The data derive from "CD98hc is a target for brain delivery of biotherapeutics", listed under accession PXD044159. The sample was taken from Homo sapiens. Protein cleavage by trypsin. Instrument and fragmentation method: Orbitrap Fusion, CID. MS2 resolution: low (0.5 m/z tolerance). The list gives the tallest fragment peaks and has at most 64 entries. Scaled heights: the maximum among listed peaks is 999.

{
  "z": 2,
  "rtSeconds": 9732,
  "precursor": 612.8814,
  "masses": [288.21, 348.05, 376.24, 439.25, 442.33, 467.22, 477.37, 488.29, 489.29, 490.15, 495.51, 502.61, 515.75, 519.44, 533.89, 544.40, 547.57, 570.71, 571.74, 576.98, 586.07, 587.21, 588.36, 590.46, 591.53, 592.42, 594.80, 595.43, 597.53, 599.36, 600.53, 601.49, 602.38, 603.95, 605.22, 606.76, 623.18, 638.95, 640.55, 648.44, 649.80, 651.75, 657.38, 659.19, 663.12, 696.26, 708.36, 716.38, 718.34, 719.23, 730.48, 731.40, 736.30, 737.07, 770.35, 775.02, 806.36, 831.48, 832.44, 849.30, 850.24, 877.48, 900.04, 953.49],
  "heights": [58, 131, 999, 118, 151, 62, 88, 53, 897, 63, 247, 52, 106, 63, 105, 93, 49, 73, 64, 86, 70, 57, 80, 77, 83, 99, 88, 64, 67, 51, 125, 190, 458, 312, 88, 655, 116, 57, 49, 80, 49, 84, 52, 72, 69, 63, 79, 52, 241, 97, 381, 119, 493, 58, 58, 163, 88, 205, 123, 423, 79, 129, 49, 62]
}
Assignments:
y1: 376.24
y2: 489.29
y3: 602.38
y4: 730.48
y5: 877.48
y5^2: 439.25
b3: 348.05
b5: 623.18
b6: 736.30
b7: 849.30
b5-H2O: 605.22
b6-H2O: 718.34
b7-H2O: 831.48
a4: 467.22
a6: 708.36
precursor-H2O^2: 603.95
y2 iso1: 490.15
b6-H2O iso1: 719.23
y4 iso1: 731.40
b7-H2O iso1: 832.44
b7 iso1: 850.24
Putative IDs:
1. SFLFQLLK[TMT6plex] - confident, 98%
Monoisotopic mass: 1223.7481 Da; Share of listed intensity explained: 58%; Backbone bonds with an ion: 5 of 7; Species: Homo sapiens; Neutral mass: 1223.748 Da; Order taken from the database: S1-L3